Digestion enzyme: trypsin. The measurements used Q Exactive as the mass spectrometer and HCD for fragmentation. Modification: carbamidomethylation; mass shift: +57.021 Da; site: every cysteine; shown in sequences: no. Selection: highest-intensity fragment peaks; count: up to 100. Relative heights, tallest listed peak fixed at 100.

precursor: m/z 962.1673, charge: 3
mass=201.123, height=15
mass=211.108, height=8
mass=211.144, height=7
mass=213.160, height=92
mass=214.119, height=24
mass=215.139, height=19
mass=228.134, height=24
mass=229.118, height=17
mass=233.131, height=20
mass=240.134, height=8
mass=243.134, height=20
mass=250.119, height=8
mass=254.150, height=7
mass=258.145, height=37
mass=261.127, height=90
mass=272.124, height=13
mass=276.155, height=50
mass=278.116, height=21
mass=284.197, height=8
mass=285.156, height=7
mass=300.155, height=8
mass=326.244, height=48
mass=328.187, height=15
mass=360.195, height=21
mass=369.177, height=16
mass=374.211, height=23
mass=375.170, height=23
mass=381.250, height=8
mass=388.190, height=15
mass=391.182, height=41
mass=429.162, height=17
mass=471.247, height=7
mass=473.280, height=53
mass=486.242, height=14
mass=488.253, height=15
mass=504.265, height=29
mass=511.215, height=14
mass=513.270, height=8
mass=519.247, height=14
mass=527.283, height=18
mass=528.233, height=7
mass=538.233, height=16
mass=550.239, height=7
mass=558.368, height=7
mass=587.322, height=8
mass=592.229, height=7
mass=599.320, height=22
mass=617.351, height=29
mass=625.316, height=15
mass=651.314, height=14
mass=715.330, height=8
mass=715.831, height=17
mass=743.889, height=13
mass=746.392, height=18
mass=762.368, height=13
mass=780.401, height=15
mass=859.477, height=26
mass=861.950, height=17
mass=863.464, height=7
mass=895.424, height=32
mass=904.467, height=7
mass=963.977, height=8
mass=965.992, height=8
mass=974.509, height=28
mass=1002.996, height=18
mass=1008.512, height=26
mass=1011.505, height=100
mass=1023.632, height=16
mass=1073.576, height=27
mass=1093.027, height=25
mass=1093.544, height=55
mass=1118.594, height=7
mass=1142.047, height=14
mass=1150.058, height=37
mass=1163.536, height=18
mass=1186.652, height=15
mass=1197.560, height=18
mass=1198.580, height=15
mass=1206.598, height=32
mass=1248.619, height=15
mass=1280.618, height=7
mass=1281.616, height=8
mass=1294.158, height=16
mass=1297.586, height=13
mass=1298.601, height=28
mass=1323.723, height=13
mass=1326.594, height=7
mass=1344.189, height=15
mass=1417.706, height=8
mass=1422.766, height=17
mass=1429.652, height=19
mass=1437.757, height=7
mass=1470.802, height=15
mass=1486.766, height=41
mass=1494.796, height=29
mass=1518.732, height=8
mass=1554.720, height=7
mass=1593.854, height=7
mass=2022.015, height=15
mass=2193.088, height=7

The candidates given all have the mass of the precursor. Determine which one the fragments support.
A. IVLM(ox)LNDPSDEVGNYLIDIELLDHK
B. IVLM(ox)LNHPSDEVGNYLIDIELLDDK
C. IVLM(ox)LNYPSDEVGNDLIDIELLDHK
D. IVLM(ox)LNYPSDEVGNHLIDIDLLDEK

Answer: D

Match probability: 0.99
Annotated peaks: y2 (276.155), y3 (391.182), y4 (504.265), y5 (617.351), y9 (1073.576), y10 (1186.652), y11 (1323.723), y12 (1437.757), y13 (1494.796), y14 (1593.854), y15 2+ (861.950), y18 (2022.015), y18 2+ (1011.505), y19 2+ (1093.027), y20 2+ (1150.058), y21 2+ (1206.598), b2 (213.160), b3 (326.244), b4 (473.280), b7 (863.464), y2-H2O (258.145), y18-NH3 2+ (1002.996), int VLM(ox) (360.195), int LM(ox)L (374.211), int M(ox)LN (375.170), int PSDE (429.162), int LLDE (471.247), int LM(ox)LN (488.253), int PSDEV (528.233), int M(ox)LNY (538.233)